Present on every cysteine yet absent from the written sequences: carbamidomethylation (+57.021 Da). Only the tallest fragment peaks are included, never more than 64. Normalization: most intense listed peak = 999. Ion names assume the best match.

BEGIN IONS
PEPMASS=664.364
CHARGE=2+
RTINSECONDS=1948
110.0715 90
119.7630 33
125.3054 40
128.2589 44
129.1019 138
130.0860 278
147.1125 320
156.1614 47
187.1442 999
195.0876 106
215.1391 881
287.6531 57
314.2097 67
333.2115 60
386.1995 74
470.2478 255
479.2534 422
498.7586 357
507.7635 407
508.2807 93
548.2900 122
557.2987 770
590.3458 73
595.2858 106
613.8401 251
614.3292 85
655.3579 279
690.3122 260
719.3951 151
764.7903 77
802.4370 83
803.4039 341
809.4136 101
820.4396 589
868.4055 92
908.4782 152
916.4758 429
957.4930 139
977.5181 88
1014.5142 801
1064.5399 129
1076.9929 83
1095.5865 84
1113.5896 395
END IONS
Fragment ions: imm H (110.0715) | y1-H2O (129.1019) | y1-NH3 (130.0860) | y1 (147.1125) | a2 (187.1442) | internal GH (195.0876) | b2 (215.1391) | b3 (314.2097) | y3 (333.2115) | y9-H2O^2+ (470.2478) | y9^2+ (479.2534) | y10-H2O^2+ (498.7586) | y10^2+ (507.7635) | b5 (508.2807) | y11-H2O^2+ (548.2900) | y11^2+ (557.2987) | y6 (590.3458) | y12^2+ (613.8401) | prec-H2O^2+ (655.3579) | y7 (719.3951) | y8-H2O (802.4370) | y8-NH3 (803.4039) | b8 (809.4136) | y8 (820.4396) | b9 (908.4782) | y9 (957.4930) | y10 (1014.5142) | b11-H2O (1064.5399) | y11-H2O (1095.5865) | y11 (1113.5896)
Sequences that fit:
  TLVGHTEAVSSVK, 99%
Formula: C57H98N16O20
Monoisotopic mass: 1326.7143 Da
Matched intensity: 86%
Source protein: WD repeat-containing protein 5B (WDR5B, Q86VZ2)
Position in protein: 36-48
Taxon: Homo sapiens
Precursor neutral mass: 1326.713 Da
Residues the ladder does not order: S11-V12

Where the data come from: Sample species: Homo sapiens. These are HCD spectra.